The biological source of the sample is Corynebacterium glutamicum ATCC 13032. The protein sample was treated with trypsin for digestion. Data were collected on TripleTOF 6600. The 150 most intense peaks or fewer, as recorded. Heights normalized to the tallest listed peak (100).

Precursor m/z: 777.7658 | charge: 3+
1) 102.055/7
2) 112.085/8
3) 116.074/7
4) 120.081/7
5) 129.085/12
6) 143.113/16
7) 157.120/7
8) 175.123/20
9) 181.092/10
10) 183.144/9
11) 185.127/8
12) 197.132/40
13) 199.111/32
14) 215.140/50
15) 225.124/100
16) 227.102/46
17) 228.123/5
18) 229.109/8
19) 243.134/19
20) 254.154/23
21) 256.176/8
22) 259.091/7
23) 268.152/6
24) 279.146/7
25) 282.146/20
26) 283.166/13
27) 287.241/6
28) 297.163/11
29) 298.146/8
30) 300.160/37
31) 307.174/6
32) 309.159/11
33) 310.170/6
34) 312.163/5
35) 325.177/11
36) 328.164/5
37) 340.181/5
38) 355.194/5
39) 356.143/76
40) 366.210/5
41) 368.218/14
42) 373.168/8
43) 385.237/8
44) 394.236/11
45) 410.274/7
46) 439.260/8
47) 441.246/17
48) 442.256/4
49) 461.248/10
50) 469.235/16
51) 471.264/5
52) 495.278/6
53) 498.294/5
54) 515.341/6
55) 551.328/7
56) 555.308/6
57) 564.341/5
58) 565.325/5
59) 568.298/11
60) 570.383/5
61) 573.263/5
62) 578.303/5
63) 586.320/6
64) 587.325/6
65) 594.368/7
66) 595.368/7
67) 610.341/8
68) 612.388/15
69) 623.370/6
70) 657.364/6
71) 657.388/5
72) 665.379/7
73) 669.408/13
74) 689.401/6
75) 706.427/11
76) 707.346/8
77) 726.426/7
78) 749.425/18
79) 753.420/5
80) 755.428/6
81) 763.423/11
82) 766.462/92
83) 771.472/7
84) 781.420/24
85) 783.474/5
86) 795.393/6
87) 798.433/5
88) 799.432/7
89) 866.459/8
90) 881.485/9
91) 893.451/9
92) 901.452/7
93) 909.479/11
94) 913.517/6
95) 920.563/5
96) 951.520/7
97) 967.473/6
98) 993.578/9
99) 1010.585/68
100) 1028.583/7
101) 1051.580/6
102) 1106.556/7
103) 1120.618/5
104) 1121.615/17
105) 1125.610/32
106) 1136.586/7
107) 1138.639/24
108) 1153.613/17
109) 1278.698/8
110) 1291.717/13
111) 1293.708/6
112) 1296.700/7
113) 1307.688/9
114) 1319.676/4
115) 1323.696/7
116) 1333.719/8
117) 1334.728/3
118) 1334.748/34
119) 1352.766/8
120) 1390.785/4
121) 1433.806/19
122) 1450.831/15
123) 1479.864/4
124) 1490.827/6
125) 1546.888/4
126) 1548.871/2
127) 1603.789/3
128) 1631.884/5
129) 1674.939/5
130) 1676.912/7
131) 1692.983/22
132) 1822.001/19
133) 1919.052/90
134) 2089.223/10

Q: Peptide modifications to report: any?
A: Modifications to report: none.

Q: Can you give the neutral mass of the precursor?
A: 2330.276 Da, i.e. (m/z − 1.00728) × 3.

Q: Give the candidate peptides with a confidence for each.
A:
* ELGLPEEIVGRQPFPGPGLGIR	0.99

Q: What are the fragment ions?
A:
  102.055 a1+
  120.081 immonium F
  175.123 y1+
  215.140 a2+
  225.124 b2-H2O+
  227.102 internal-PE
  243.134 b2+
  282.146 b3-H2O+
  300.160 b3+
  309.159 internal-PGPG
  515.341 y5+
  568.298 internal-PEEIV
  595.368 y6-NH3+
  612.388 y6+
  669.408 y7+
  749.425 y8-NH3+
  766.462 y8+
  913.517 y9+
  951.520 y18-NH3++
  1010.585 y10+
  1121.615 y11-NH3+
  1138.639 y11+
  1334.748 y13-NH3+
  1433.806 y14-NH3+
  1450.831 y14+
  1546.888 y15-NH3+
  1674.939 y16-H2O+
  1692.983 y16+
  1822.001 y17+
  1919.052 y18+

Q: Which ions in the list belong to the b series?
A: b2 and b3.